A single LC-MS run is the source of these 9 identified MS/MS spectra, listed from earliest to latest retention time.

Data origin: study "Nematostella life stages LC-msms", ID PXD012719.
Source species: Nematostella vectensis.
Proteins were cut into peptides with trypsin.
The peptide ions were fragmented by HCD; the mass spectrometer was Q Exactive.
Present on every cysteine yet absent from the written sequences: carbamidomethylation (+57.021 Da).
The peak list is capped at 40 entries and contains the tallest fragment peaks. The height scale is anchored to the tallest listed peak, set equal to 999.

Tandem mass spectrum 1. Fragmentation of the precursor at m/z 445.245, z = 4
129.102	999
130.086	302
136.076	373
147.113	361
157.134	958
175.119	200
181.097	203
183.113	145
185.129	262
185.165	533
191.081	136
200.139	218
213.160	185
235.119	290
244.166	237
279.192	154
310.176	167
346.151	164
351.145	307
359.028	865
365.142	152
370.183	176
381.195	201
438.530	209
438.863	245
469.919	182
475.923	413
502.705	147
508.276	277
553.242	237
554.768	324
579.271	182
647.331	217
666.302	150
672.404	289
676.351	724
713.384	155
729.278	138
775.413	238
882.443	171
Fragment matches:
129.102,y_1-H2O
130.086,y_1-NH3
147.113,y_1
157.134,a_2
185.129,b_2
244.166,y_2
279.192,y_5++
475.923,y_12+++
508.276,y_13+++
672.404,y_6
713.384,y_12++
Leading candidate: ALAPHITCEIDGKKPK [90%]
Modifications: only the fixed ones | Chemical formula: C78H132N22O23S | Protein match: ShKT domain-containing protein (NEMVEDRAFT_v1g198760, A7RLA1) | Position in protein: 363-378 | Species: Nematostella vectensis

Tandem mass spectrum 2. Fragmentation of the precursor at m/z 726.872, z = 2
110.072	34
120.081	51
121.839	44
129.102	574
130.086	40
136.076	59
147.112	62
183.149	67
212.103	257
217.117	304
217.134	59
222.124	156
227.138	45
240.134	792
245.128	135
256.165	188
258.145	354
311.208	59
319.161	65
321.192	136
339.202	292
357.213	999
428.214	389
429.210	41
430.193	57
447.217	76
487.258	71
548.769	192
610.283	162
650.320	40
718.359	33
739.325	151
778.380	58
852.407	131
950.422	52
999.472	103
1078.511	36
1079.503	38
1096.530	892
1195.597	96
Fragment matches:
120.081,Imm-F
129.102,y_1-H2O
130.086,y_1-NH3
136.076,Imm-Y
147.112,y_1
217.134,internal PF-CO
240.134,b_2-H2O
245.128,internal PF
258.145,b_2
319.161,y_3
339.202,b_3-H2O
357.213,b_3
429.210,y_4-H2O
430.193,y_4-NH3
447.217,y_4
487.258,internal PFIE
548.769,y_9++
610.283,y_5
650.320,internal PFIEY
718.359,prec-NH3++
739.325,y_6
778.380,internal PFIEYQ
852.407,y_7
999.472,y_8
1078.511,y_9-H2O
1079.503,y_9-NH3
1096.530,y_9
1195.597,y_10
Leading candidate: EKVPFIEYQGDK [99%]
Modifications: none | Chemical formula: C67H101N15O21 | Protein match: Failed axon connections homolog (NEMVEDRAFT_v1g98829, A7RZI7) | Position in protein: 46-57 | Species: Nematostella vectensis

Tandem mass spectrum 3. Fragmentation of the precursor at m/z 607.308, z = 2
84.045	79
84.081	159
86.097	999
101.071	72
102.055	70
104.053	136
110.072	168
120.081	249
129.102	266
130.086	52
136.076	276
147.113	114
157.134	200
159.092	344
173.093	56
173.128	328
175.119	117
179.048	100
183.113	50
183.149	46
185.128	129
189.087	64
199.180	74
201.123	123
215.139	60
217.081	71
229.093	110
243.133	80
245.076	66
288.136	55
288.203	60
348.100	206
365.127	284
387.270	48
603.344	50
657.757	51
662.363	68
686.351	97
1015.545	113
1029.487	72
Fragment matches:
84.045,Imm-E-H2O
84.081,Imm-K-NH3
86.097,Imm-L/I
102.055,Imm-E
120.081,Imm-F
129.102,y_1-H2O
130.086,y_1-NH3
136.076,Imm-Y
147.113,y_1
157.134,a_2
173.093,internal TA
185.128,b_2
201.123,y_2-NH3
217.081,internal DE-CO
245.076,internal DE
686.351,y_6
1029.487,y_9
Leading candidate: LADEVGYFTAK [90%]
Modifications: none | Chemical formula: C56H84N12O18 | Protein match: Succinate--CoA ligase [GDP-forming] subunit beta, mitochondrial (NEMVEDRAFT_v1g163681, A7RX31) | Position in protein: 113-123 | Species: Nematostella vectensis

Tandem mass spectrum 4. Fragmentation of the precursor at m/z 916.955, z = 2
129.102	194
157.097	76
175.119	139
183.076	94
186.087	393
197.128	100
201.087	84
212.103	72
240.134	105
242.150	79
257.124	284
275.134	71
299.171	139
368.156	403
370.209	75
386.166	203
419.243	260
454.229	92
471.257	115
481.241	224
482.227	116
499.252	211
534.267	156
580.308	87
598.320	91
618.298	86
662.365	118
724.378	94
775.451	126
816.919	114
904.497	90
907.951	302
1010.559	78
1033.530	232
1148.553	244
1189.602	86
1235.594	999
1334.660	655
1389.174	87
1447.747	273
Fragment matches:
175.119,y_1
183.076,b_2-H2O
186.087,internal GQ
201.087,b_2
242.150,internal QL
257.124,internal AGQ
299.171,internal GQL
368.156,b_4-H2O
370.209,internal AGQL
386.166,b_4
419.243,y_3
471.257,a_5
481.241,b_5-H2O
482.227,b_5-NH3
499.252,b_5
534.267,y_4
580.308,b_6-H2O
598.320,b_6
618.298,y_10++
662.365,y_5
724.378,y_12++
775.451,y_6
816.919,y_14++
904.497,y_7
907.951,prec-H2O++
1033.530,y_8
1148.553,y_9
1235.594,y_10
1334.660,y_11
1447.747,y_12
Leading candidate: EAGQLVSDEELKDMIR [99%]
Modifications: none | Chemical formula: C76H129N21O29S | Protein match: EF-hand domain-containing protein (NEMVEDRAFT_v1g161862, A7RRE8) | Position in protein: 39-54 | Species: Nematostella vectensis

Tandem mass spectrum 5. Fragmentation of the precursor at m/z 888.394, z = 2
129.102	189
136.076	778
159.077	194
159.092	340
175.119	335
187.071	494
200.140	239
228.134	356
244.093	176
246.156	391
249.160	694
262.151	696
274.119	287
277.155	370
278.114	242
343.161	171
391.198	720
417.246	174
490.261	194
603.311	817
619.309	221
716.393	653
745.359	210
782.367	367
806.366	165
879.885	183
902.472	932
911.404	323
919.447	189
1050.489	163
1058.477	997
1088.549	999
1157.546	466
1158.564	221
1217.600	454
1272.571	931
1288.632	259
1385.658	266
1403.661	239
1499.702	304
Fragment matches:
159.077,a_2
159.092,Imm-W
175.119,y_1
187.071,b_2
244.093,b_3
417.246,y_3
603.311,y_5
716.393,y_6
879.885,prec-NH3++
902.472,y_7
1088.549,y_8
1217.600,y_9
1288.632,y_10
1385.658,y_11-H2O
1403.661,y_11
Leading candidate: GEGEDAEWWLGELER [99%]
Modifications: none | Chemical formula: C78H110N20O28

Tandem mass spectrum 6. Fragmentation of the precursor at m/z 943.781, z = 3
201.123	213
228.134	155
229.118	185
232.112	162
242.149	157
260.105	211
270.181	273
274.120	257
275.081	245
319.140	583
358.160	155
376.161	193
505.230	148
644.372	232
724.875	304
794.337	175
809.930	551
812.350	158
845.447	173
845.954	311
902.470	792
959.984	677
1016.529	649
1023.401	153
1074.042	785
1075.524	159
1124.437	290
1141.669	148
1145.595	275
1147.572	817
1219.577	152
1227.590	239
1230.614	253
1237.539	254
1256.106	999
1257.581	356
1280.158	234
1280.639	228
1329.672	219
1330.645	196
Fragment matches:
201.123,internal DL-CO
228.134,internal IN
229.118,internal DL
242.149,internal AGI
319.140,b_3
358.160,internal DEL
376.161,b_4
644.372,y_5
724.875,y_12++
809.930,y_14++
845.447,y_15++
845.954,y_15++ M+1
902.470,y_16++
959.984,y_17++
1016.529,y_18++
1074.042,y_19++
1147.572,y_20++
1227.590,y_21++
1256.106,y_22++
Leading candidate: NGFGCFDLDNAGITGEFVRDELINR [90%]
Modifications: only the fixed ones | Chemical formula: C122H185N35O41S | Protein match: SGNH hydrolase-type esterase domain-containing protein (NEMVEDRAFT_v1g114326, A7SDI5) | Position in protein: 42-66 | Species: Nematostella vectensis

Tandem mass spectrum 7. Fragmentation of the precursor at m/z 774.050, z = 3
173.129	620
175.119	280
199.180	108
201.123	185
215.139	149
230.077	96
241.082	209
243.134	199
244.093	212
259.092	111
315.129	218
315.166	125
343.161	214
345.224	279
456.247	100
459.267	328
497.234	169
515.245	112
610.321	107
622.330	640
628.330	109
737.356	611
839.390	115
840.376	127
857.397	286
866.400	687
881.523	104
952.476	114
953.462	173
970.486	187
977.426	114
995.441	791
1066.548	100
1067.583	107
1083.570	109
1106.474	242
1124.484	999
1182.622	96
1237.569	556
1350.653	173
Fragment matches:
173.129,a_2
175.119,y_1
201.123,b_2
215.139,internal IE-CO
230.077,internal ND
241.082,internal EE-H2O
243.134,internal IE
244.093,internal NE
259.092,internal EE
315.129,internal NEA
315.166,b_3
343.161,internal LND
345.224,y_3
456.247,internal LNDL
459.267,y_4
497.234,b_5-H2O
515.245,b_5
610.321,b_6-H2O
622.330,y_5
628.330,b_6
737.356,y_6
839.390,b_8-H2O
840.376,b_8-NH3
857.397,b_8
866.400,y_7
952.476,b_9-H2O
953.462,b_9-NH3
970.486,b_9
977.426,y_8-H2O
995.441,y_8
1066.548,b_10-NH3
1083.570,b_10
1106.474,y_9-H2O
1124.484,y_9
1237.569,y_10
1350.653,y_11
Leading candidate: SINEALNDLLIEEEDYNGLR [99%]
Modifications: none | Chemical formula: C99H158N26O38 | Protein match: Clathrin heavy chain (NEMVEDRAFT_v1g163153, A7RVC0) | Position in protein: 1463-1482 | Species: Nematostella vectensis

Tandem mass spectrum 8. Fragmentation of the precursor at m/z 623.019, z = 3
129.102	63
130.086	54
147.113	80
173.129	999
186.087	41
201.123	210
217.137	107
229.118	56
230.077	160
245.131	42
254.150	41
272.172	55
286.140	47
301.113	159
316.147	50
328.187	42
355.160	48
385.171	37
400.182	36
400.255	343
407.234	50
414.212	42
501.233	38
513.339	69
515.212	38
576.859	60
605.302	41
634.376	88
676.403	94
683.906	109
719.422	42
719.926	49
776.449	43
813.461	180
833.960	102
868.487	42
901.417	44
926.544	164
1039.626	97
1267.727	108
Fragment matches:
129.102,y_1-H2O
130.086,y_1-NH3
147.113,y_1
173.129,a_2
186.087,internal NA
201.123,b_2
229.118,internal LD
230.077,internal DN
254.150,internal PGV
286.140,internal AVD
301.113,internal DNA
316.147,b_3
328.187,internal VDL
400.182,internal DNAV
400.255,y_4
407.234,y_7++
414.212,internal LHY
501.233,b_5
513.339,y_5
576.859,y_10++
634.376,y_11++
676.403,y_6
683.906,y_12++
719.422,y_13++
719.926,y_13++ M+1
776.449,y_14++
813.461,y_7
833.960,y_15++
926.544,y_8
1039.626,y_9
1267.727,y_11
Leading candidate: SLDNAVDLILHYLPGVK [99%]
Modifications: none | Chemical formula: C86H139N21O25 | Protein match: Sphingomyelin phosphodiesterase (NEMVEDRAFT_v1g40552, A7SYL6) | Position in protein: 29-45 | Species: Nematostella vectensis

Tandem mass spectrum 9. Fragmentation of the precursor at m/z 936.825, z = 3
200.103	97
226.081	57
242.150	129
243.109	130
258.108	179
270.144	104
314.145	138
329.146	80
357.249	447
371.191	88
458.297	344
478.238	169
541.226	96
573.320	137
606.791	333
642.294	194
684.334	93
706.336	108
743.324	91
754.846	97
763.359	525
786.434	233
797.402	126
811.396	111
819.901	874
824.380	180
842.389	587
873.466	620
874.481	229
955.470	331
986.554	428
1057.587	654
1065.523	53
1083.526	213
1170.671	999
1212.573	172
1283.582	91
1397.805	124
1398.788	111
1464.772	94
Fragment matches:
200.103,internal AQ
242.150,a_3
243.109,internal QN
258.108,internal EQ
270.144,b_3
314.145,internal AQN
329.146,internal AEQ
357.249,y_3
371.191,internal LQE
458.297,y_4
541.226,internal PAEQD
573.320,y_5
743.324,b_7
786.434,y_7
824.380,b_8-H2O
842.389,b_8
873.466,y_8
955.470,b_9
986.554,y_9
1057.587,y_10
1065.523,b_10-H2O
1083.526,b_10
1170.671,y_11
1212.573,b_11
1397.805,y_13
Leading candidate: TPAEQDTVLQEAQNILALSNVDTPLK [98%]
Modifications: none | Chemical formula: C121H202N32O44 | Protein match: Cell division cycle 5-related protein (cdc5l, A7SD85) | Position in protein: 355-380 | Species: Nematostella vectensis